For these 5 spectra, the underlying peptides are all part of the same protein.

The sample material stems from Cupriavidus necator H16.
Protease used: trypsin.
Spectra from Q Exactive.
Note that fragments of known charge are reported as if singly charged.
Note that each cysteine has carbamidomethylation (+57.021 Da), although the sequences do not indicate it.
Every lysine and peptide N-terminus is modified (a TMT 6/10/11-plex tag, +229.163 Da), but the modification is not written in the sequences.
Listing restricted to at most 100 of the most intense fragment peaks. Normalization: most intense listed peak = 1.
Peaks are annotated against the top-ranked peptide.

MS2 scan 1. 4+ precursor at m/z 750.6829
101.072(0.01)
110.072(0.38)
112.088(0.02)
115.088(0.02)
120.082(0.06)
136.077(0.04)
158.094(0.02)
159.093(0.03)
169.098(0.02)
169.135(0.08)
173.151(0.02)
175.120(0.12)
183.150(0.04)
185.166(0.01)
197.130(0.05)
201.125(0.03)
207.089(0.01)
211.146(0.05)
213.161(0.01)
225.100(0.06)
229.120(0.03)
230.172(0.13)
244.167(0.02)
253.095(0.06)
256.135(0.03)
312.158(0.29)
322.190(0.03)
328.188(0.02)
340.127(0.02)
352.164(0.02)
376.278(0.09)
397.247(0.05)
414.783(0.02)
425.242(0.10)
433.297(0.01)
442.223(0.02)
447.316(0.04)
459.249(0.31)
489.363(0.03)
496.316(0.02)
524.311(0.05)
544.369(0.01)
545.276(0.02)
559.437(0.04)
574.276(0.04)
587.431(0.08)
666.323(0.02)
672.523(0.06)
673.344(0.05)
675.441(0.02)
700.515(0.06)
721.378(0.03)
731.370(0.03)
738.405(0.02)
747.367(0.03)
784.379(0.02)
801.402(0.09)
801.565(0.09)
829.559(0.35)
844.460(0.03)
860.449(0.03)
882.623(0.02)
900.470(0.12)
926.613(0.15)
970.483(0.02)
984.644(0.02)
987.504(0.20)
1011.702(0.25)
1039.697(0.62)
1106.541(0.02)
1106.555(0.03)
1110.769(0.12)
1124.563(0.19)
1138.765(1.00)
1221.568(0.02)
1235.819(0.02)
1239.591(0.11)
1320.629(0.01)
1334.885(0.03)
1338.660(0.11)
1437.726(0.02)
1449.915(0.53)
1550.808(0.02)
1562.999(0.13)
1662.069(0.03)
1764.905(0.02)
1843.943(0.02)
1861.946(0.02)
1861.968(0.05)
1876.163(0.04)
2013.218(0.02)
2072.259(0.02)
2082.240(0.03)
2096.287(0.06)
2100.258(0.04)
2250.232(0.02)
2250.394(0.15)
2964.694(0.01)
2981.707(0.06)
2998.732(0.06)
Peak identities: 175.120 is y1 +R, 322.190 is y2 +F, 459.249 is y3 +H, 574.276 is y4 +D, 673.344 is y5 +V, 801.402 is y6 +Q, 900.470 is y7 +V, 987.504 is y8 +S, 1124.563 is y9 +H, 1239.591 is y10 +D, 1338.660 is y11 +V, 1437.726 is y12 +V, 1550.808 is y13 +L, 1764.905 is y15 +VD, 587.431 is b1 +K, 700.515 is b2 +I, 829.559 is b3 +E, 926.613 is b4 +P, 1039.697 is b5 +L, 1138.765 is b6 +V, 1235.819 is b7 +P, 1334.885 is b8 +V, 1449.915 is b9 +D, 1562.999 is b10 +L, 1662.069 is b11 +V, 1876.163 is b13 +VD, 2013.218 is b14 +H, 2100.258 is b15 +S, 158.094 is y1-NH3, 442.223 is y3-NH3, 784.379 is y6-NH3, 970.483 is y8-NH3, 1106.555 is y9-H2O, 1843.943 is y16-H2O, 2082.240 is b15-H2O, 559.437 is a1, 672.523 is a2, 801.565 is a3, 1011.702 is a5, 1110.769 is a6, 2072.259 is a15, 169.135 is internal VP-CO, 183.150 is internal PL-CO, 185.166 is internal LV-CO, 197.130 is internal VP, 201.125 is internal DL-CO, 207.089 is internal HS-H2O, 211.146 is internal PL, 213.161 is internal LV, 225.100 is internal HS, 229.120 is internal DL, 253.095 is internal DH, 312.158 is internal PVD, 328.188 is internal VDL, 340.127 is internal DHS, 352.164 is internal VDH, 425.242 is internal PVDL, 524.311 is internal PVDLV, 101.072 is immonium Q, 110.072 is immonium H, 112.088 is immonium R-NH3, 120.082 is immonium F, 230.172 is tag ion
Top candidate: KIEPLVPVDLVVDHSVQVDHFR
Probability correct: 99%
Other candidates: none found

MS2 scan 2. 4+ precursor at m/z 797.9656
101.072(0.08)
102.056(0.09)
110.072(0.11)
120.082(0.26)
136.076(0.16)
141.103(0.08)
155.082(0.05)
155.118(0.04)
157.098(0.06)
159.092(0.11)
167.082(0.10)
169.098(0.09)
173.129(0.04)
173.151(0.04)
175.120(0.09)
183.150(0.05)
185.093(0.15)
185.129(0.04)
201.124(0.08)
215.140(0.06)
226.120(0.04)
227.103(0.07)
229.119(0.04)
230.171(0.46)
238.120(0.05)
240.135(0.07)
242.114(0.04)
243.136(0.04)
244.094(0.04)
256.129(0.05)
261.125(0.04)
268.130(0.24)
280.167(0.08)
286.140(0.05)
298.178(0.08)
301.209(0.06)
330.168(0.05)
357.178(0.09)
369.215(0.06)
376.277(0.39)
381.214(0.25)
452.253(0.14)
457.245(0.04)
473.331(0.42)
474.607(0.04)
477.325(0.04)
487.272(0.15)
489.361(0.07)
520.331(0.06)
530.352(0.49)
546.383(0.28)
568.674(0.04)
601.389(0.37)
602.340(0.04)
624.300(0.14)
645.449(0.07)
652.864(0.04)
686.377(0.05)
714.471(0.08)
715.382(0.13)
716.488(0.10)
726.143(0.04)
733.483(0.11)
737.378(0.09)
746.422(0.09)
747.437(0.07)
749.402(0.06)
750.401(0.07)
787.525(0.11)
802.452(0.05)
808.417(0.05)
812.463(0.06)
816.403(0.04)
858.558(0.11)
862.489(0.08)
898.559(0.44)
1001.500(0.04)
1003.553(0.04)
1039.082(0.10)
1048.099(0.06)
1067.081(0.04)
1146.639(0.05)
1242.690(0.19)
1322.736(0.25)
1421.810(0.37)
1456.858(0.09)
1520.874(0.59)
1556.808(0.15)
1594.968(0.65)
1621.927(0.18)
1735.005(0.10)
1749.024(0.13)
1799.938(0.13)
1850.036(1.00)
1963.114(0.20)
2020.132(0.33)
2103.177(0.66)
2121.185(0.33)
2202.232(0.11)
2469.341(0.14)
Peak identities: 376.277 is y1 +K, 473.331 is y2 +P, 530.352 is y3 +G, 601.389 is y4 +A, 714.471 is y5 +L, 898.559 is y7 +PS, 301.209 is b1 +A, 487.272 is b3 +GE, 715.382 is b5 +ID, 1322.736 is b8 +YSK, 1421.810 is b9 +V, 1520.874 is b10 +V, 1621.927 is b11 +T, 1735.005 is b12 +L, 1850.036 is b13 +D, 1963.114 is b14 +L, 2020.132 is b15 +G, 2121.185 is b16 +T, 652.864 is b8-H2O^2, 802.452 is b11-H2O^2, 2103.177 is b16-H2O, 2202.232 is b17-H2O, 141.103 is internal AP-CO, 155.082 is internal GP, 157.098 is internal PS-CO, 167.082 is internal PS-H2O, 169.098 is internal AP, 173.129 is internal VT-CO, 185.093 is internal PS, 185.129 is internal LA, 201.124 is internal VT, 215.140 is internal TL, 226.120 is internal AGP, 229.119 is internal ID, 238.120 is internal APS-H2O, 243.136 is internal EI, 256.129 is internal APS, 280.167 is internal PSL-H2O, 286.140 is internal DLG, 298.178 is internal PSL, 330.168 is internal TLD, 369.215 is internal TVAP, 102.056 is immonium E, 136.076 is immonium Y, 230.171 is tag ion
Top candidate: AGEIDYSKVVTLDLGTVAPSLAGPK
Probability correct: 99%
Other candidates: none found

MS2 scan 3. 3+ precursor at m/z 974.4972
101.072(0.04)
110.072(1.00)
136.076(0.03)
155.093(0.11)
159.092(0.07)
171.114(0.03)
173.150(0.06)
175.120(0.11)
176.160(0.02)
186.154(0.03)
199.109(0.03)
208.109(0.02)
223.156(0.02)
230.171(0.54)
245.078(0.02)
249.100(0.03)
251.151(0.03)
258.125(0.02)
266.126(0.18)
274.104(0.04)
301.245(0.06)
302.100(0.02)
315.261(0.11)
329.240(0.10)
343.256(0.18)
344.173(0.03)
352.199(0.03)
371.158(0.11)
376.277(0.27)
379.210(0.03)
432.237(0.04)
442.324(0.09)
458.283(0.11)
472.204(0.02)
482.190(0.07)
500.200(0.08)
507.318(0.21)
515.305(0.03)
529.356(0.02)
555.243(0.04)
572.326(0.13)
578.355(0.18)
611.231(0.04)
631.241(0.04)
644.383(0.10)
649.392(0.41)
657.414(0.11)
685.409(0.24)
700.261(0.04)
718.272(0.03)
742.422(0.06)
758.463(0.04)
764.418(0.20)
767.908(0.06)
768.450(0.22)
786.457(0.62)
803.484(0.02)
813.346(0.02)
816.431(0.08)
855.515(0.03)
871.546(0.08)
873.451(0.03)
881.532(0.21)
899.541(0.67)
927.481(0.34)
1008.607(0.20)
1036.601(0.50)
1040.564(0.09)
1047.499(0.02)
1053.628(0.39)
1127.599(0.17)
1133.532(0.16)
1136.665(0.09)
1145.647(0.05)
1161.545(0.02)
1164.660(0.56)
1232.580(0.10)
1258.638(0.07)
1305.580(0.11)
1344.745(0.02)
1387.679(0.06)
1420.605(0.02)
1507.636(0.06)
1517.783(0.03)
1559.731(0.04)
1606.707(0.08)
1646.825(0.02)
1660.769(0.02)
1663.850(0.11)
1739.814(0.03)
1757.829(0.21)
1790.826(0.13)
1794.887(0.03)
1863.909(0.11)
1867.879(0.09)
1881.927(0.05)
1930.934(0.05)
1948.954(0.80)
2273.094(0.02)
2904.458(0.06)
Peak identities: 376.277 is y1 +K, 507.318 is y2 +M, 578.355 is y3 +A, 649.392 is y4 +A, 764.418 is y5 +D, 927.481 is y6 +Y, 1040.564 is y7 +I, 1127.599 is y8 +S, 1258.638 is y9 +M, 1387.679 is y10 +E, 1559.731 is y12 +GD, 1660.769 is y13 +T, 1757.829 is y14 +P, 329.240 is b1 +V, 458.283 is b2 +E, 515.305 is b3 +G, 572.326 is b4 +G, 685.409 is b5 +I, 786.457 is b6 +T, 899.541 is b7 +L, 1036.601 is b8 +H, 1164.660 is b9 +Q, 767.908 is b13^2, 1663.850 is b14 +E, 1794.887 is b15 +M, 1881.927 is b16 +S, 2273.094 is b19 +IYD, 1739.814 is y14-H2O, 1867.879 is y15-H2O, 768.450 is b6-H2O, 881.532 is b7-H2O, 1344.745 is b11-H2O, 1517.783 is b13-NH3, 1646.825 is b14-NH3, 1863.909 is b16-H2O, 301.245 is a1, 657.414 is a5, 758.463 is a6, 871.546 is a7, 1008.607 is a8, 1136.665 is a9, 171.114 is internal GI, 199.109 is internal PT, 223.156 is internal LH-CO, 245.078 is internal DE, 251.151 is internal LH, 266.126 is internal HQ, 274.104 is internal TGD, 302.100 is internal GDE, 352.199 is internal TLH, 371.158 is internal PTGD, 379.210 is internal LHQ, 500.200 is internal PTGDE, 631.241 is internal PTGDEM, 101.072 is immonium Q, 110.072 is immonium H, 136.076 is immonium Y, 230.171 is tag ion
Top candidate: VEGGITLHQPTGDEMSIYDAAMK
Probability correct: 99%
Other candidates: none found

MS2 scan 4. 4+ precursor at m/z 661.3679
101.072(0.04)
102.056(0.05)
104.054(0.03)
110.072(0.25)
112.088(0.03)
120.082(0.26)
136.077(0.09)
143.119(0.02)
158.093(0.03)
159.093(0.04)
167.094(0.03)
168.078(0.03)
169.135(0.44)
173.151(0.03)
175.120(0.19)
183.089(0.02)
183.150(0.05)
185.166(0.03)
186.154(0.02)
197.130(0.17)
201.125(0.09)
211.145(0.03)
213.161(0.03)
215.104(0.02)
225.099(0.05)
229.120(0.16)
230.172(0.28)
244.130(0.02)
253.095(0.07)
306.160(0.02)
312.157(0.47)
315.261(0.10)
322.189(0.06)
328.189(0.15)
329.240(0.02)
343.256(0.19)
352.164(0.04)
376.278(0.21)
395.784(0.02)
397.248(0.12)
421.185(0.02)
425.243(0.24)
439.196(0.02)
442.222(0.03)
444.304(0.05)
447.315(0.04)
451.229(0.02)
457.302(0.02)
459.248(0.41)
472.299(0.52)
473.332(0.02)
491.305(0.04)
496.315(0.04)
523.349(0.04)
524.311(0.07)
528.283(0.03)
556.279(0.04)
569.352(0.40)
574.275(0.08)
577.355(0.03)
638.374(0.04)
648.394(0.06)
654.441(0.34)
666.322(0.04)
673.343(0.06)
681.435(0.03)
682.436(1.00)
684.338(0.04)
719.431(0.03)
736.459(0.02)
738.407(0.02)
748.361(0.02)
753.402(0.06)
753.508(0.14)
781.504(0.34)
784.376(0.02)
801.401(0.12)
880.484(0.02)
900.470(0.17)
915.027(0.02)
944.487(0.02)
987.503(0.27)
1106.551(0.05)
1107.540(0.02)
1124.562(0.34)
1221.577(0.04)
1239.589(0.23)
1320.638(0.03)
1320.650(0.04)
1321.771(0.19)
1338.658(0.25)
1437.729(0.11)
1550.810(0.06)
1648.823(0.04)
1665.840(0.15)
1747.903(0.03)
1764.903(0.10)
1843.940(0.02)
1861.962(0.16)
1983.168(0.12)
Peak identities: 175.120 is y1 +R, 322.189 is y2 +F, 459.248 is y3 +H, 574.275 is y4 +D, 673.343 is y5 +V, 801.401 is y6 +Q, 900.470 is y7 +V, 987.503 is y8 +S, 1124.562 is y9 +H, 1239.589 is y10 +D, 1338.658 is y11 +V, 1437.729 is y12 +V, 1550.810 is y13 +L, 1665.840 is y14 +D, 1764.903 is y15 +V, 1861.962 is y16 +P, 343.256 is b1 +I, 472.299 is b2 +E, 569.352 is b3 +P, 682.436 is b4 +L, 781.504 is b5 +V, 158.093 is y1-NH3, 442.222 is y3-NH3, 784.376 is y6-NH3, 1106.551 is y9-H2O, 1107.540 is y9-NH3, 1221.577 is y10-H2O, 1320.650 is y11-H2O, 1648.823 is y14-NH3, 1843.940 is y16-H2O, 315.261 is a1, 444.304 is a2, 654.441 is a4, 753.508 is a5, 169.135 is internal VP-CO, 183.150 is internal PL-CO, 185.166 is internal LV-CO, 197.130 is internal VP, 201.125 is internal DL-CO, 211.145 is internal PL, 213.161 is internal LV, 215.104 is internal VD, 225.099 is internal HS, 229.120 is internal DL, 253.095 is internal DH, 312.157 is internal PVD, 328.189 is internal VDL, 352.164 is internal VDH, 425.243 is internal PVDL, 439.196 is internal VDHS, 451.229 is internal VVDH, 524.311 is internal PVDLV, 101.072 is immonium Q, 102.056 is immonium E, 110.072 is immonium H, 112.088 is immonium R-NH3, 120.082 is immonium F, 230.172 is tag ion
Top candidate: IEPLVPVDLVVDHSVQVDHFR
Probability correct: 99%
Other candidates: none found

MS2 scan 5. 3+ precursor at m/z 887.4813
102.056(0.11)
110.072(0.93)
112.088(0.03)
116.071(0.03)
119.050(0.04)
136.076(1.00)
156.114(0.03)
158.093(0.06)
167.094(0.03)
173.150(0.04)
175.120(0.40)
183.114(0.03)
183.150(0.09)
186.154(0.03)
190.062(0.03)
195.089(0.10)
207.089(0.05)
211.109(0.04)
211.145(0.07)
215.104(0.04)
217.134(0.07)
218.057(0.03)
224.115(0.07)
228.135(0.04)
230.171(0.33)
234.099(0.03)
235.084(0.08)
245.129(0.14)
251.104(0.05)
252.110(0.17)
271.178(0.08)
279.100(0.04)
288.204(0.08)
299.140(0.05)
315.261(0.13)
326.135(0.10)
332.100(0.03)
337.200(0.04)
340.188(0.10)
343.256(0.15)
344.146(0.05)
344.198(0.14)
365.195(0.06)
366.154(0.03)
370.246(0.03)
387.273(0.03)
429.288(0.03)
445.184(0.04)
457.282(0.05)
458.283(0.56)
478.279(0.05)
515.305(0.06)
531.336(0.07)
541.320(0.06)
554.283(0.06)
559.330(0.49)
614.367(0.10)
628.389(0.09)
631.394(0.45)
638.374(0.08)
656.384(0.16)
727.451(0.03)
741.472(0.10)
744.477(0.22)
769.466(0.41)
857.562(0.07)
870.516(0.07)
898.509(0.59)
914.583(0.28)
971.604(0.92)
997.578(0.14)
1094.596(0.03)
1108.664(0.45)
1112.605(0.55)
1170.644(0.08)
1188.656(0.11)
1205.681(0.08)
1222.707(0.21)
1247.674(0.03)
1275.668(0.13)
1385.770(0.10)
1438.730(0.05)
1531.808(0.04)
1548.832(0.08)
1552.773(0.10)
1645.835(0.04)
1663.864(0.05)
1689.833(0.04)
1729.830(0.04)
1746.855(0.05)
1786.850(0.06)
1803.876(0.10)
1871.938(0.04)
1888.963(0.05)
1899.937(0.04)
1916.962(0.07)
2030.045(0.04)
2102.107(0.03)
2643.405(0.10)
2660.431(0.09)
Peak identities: 175.120 is y1 +R, 288.204 is y2 +L, 387.273 is y3 +V, 631.394 is y5 +PF, 744.477 is y6 +L, 857.562 is y7 +I, 429.288 is y7^2, 914.583 is y8 +G, 971.604 is y9 +G, 1108.664 is y10 +H, 1222.707 is y11 +N, 1385.770 is y12 +Y, 1548.832 is y13 +Y, 1663.864 is y14 +D, 2102.107 is y18, 343.256 is b1 +I, 458.283 is b2 +D, 559.330 is b3 +T, 656.384 is b4 +P, 769.466 is b5 +I, 898.509 is b6 +E, 997.578 is b7 +V, 1112.605 is b8 +D, 1275.668 is b9 +Y, 1438.730 is b10 +Y, 1552.773 is b11 +N, 1689.833 is b12 +H, 1746.855 is b13 +G, 1803.876 is b14 +G, 1916.962 is b15 +I, 2030.045 is b16 +L, 158.093 is y1-NH3, 271.178 is y2-NH3, 370.246 is y3-NH3, 614.367 is y5-NH3, 727.451 is y6-NH3, 1205.681 is y11-NH3, 1531.808 is y13-NH3, 541.320 is b3-H2O, 638.374 is b4-H2O, 1094.596 is b8-H2O, 1729.830 is b13-NH3, 1786.850 is b14-NH3, 1899.937 is b15-NH3, 315.261 is a1, 531.336 is a3, 628.389 is a4, 741.472 is a5, 870.516 is a6, 1247.674 is a9, 1888.963 is a15, 2660.431 is prec, 167.094 is internal HG-CO, 183.150 is internal PI-CO, 195.089 is internal HG, 211.145 is internal PI, 215.104 is internal VD, 217.134 is internal PF-CO, 224.115 is internal NH-CO, 228.135 is internal GGI, 245.129 is internal PF, 251.104 is internal DY-CO, 252.110 is internal NH, 279.100 is internal DY, 326.135 is internal EVD-H2O, 340.188 is internal PIE, 344.146 is internal EVD, 344.198 is internal PFV, 365.195 is internal HGGI, 366.154 is internal NHGG, 457.282 is internal LPFV, 554.283 is internal PIEVD, 102.056 is immonium E, 110.072 is immonium H, 112.088 is immonium R-NH3, 136.076 is immonium Y, 230.171 is tag ion
Top candidate: IDTPIEVDYYNHGGILPFVLR
Probability correct: 99%
Other candidates: none found

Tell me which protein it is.
Aconitate hydratase (acnA, Q0K8F1).

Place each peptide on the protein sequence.
KIEPLVPVDLVVDHSVQVDHFR (117-138), IEPLVPVDLVVDHSVQVDHFR (118-138), AGEIDYSKVVTLDLGTVAPSLAGPK (352-376), VEGGITLHQPTGDEMSIYDAAMK (742-764), IDTPIEVDYYNHGGILPFVLR (876-896).

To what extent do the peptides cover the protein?
Out of 901 residues, 91; that is 10%.